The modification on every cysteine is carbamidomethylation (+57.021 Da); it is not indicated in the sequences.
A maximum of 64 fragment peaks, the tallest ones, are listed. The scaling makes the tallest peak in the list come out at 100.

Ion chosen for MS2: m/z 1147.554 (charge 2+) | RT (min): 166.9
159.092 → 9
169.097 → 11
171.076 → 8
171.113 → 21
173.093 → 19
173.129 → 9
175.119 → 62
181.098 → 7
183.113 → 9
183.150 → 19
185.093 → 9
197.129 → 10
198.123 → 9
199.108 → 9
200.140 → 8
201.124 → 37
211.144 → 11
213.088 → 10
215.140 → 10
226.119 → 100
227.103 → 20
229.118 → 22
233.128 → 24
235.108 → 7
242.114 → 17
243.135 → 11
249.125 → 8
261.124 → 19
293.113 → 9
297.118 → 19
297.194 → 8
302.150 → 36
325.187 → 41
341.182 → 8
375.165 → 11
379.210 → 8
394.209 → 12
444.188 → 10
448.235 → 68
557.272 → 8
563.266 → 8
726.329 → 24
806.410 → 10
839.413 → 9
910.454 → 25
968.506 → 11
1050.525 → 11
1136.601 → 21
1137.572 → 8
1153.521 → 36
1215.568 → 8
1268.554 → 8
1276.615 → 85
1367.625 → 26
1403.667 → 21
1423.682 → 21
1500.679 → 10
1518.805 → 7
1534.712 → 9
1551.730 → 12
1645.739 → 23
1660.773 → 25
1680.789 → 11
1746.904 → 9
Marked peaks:
175.119: y(1) +R
448.235: y(3) +WS
806.410: y(6) +NML
1050.525: y(8) +LM
1276.615: y(10) +PE
1423.682: y(11) +F
1551.730: y(12) +Q
1680.789: y(13) +E
173.093: b(2) +AT
1534.712: y(12)-NH3
302.150: b(3)-H2O
159.092: W immonium
Interpretation: ATFMYEQFPELMNMLWSR
Conf.: good, 90%
Bond coverage: 9 of 17
Organism: Felis catus
Neutral mass: 2293.093 Da

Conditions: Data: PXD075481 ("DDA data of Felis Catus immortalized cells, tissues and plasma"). Organism: Felis catus. Recorded for this sample: material: brain tissue; health: healthy. Digested with trypsin. Fragmentation by HCD; spectra measured on Q Exactive HF.